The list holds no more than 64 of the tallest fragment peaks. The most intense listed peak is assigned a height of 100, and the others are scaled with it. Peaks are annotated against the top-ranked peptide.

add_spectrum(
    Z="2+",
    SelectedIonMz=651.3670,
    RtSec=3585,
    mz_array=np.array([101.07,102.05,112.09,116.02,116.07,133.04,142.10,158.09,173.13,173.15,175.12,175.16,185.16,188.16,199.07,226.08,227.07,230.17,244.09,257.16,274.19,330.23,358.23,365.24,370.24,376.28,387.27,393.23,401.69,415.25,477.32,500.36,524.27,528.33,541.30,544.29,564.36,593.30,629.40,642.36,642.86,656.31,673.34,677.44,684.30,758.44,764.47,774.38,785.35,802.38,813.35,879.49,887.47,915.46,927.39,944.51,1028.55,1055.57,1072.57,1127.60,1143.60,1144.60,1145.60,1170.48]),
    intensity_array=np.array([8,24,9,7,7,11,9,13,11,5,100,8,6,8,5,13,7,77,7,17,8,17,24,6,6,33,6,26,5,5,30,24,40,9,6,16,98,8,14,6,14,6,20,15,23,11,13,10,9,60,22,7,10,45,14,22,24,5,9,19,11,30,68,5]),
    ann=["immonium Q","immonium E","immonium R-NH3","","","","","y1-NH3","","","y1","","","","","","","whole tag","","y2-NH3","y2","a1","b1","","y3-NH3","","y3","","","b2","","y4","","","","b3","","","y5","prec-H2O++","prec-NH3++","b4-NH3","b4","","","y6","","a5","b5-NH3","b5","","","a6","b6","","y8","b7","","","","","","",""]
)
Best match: (+229.16)-QGEEELLVR
Conf.: 0.99
PTMs: a TMT 6/10/11-plex tag on the N-terminus
Formula: C53[13C]4H97N14[15N]O19
Theoretical neutral mass: 1300.7190 Da
Mass error: +0.4 ppm
Bonds covered: 8 of 8
Protein: Alpha-1-B glycoprotein (A1BG, A0A8I3MIF9)
Position in protein: 339-347
Residues whose order the peaks leave open: none
Probably co-isolated: (+229.16)-YM(+15.99)C(+57.02)ENQDSISTK(+229.16) (3+, m/z 650.65): 376.28 -> y1, 477.32 -> y2, 564.36 -> y3, 677.44 -> y4, 764.47 -> y5, 879.49 -> y6

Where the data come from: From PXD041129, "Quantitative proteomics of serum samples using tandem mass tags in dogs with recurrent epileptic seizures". Sample from Canis lupus. Sample details: material: serum. Protease: trypsin. Data were collected on Q Exactive.